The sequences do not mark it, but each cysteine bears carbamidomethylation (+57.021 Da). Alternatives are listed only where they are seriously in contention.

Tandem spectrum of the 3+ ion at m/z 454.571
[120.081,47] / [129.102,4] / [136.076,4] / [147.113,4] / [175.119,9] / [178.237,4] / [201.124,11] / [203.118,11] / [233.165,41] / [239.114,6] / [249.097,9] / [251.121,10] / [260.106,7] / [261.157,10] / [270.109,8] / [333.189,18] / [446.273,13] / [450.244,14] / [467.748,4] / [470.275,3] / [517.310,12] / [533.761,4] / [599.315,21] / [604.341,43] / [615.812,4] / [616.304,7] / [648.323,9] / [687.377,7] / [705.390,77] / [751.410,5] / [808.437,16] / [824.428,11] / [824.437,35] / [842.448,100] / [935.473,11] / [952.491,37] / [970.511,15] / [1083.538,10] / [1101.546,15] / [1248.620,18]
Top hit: LFMQHTSALASR [confident]
Molecular formula: C59H96N18O17S; Calculated mass: 1360.6922 Da
Fragment assignments:
120.081 → imm(F)
175.119 → y1
233.165 → a2
239.114 → HT internal
260.106 → MQ internal
261.157 → b2
333.189 → y3
446.273 → y4
517.310 → y5
604.341 → y6
615.812 → y11-H2O(2+)
616.304 → y11-NH3(2+)
687.377 → y7-H2O
705.390 → y7
824.437 → y8-H2O
842.448 → y8
952.491 → y9-H2O
970.511 → y9
1083.538 → b10-NH3
1101.546 → y10
1248.620 → y11

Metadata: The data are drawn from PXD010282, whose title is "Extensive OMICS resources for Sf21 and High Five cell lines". Species listed for the study: Spodoptera frugiperda and Trichoplusia ni. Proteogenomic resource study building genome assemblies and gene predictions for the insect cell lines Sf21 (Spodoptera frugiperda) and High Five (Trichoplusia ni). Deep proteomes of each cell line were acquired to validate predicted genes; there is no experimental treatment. Experimental condition: strain: High Five; material: cells; extract: tryptic peptides, high pH reversed-phase prefractionated; method: MaxQuant Andromeda peak list, HCD FTMS. The proteins were cleaved with trypsin. The software merged each recognised isotope cluster into one peak at charge 1.